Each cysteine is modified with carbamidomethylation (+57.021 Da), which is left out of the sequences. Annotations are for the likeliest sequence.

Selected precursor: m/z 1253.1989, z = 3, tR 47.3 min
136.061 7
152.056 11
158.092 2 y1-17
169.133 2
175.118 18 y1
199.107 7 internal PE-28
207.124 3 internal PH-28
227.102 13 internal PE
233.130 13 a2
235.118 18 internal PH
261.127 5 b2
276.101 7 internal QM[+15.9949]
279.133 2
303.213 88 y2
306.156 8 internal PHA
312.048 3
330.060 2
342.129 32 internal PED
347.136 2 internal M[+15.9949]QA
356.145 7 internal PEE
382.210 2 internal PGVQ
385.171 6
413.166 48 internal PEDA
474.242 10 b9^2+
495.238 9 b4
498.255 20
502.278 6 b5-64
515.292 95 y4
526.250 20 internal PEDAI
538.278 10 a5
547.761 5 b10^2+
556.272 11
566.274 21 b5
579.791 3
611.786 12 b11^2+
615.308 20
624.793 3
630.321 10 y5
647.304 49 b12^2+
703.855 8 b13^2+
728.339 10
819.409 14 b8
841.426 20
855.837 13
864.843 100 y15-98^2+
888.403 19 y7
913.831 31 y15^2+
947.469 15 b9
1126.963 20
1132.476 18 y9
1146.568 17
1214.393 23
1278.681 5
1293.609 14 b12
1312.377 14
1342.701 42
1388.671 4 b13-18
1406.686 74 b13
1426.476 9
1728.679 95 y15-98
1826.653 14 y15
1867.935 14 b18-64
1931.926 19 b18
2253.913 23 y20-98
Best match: M[+15.9949]LPHAPGVQM[+15.9949]QAIPEDAIPEES[+79.9663]GDEDEEDPDKR - almost certain, 99%
Modified residues: oxidation on M1, oxidation on M10 and phosphorylation on S22; Chemical formula: C152H238N41O64PS2; Theoretical neutral mass: 3756.5808 Da; Share of listed intensity explained: 79%; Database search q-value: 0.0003; Source protein: Histone deacetylase 1 (Hdac1, O09106); Position in protein: 372-404; Taxon: Mus musculus; Neutral mass: 3756.575 Da

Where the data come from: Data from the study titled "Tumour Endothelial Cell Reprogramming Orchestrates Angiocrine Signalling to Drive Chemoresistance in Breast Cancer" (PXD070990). The sample analysed here came from Mus musculus. Sample details: strain: MMTV-PyMT tumour-derived cancer cells; material: cultured tumour epithelial cells; time: 2 days; extract: phosphopeptides (TiO2 enrichment). The peptides result from digestion with trypsin. The experiment used Q Exactive as its mass spectrometer.